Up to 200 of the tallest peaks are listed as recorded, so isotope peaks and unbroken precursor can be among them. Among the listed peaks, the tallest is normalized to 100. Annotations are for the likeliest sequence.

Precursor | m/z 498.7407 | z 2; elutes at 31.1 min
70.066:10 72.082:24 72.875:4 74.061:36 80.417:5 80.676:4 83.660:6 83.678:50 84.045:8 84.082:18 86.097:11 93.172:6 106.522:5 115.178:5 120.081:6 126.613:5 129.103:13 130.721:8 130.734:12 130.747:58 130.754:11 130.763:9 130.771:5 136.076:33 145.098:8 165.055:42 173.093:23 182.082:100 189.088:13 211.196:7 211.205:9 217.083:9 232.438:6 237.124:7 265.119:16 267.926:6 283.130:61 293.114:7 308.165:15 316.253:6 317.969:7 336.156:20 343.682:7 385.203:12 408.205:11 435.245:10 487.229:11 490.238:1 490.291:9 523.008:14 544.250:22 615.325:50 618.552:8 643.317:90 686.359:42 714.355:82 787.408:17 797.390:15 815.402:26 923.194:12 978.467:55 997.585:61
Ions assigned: 182.082: y1, 283.130: y2, 487.229: b4, 544.250: b5, 643.317: b6, 714.355: b7, 815.402: b8, 408.205: b8++, 265.119: y2-H2O, 336.156: y3-H2O, 797.390: b8-H2O, 615.325: a6, 686.359: a7, 787.408: a8, 145.098: int. AT-CO, 173.093: int. AT, 72.082: imm V, 74.061: imm T, 84.045: imm E-H2O, 136.076: imm Y
Interpretation: SRNEGVATY [0.99]
Molecular formula: C41H65N13O16
Calculated mass: 995.4672 Da
Matched intensity: 55%
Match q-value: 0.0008
Protein match: Catenin beta-1 (CTNNB1, P35222)
Protein positions: 646-654
Organism: Homo sapiens
Measured neutral mass: 995.467 Da

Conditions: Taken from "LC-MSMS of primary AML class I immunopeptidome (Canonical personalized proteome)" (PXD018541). Origin (species): Homo sapiens. Conditions of this sample: material: xenograft tumor from NSG mouse; clinical group: acute myeloid leukemia; extract: MHC class I peptides. No protease step here; the peptides were measured undigested. Acquisition was done on Q Exactive HF.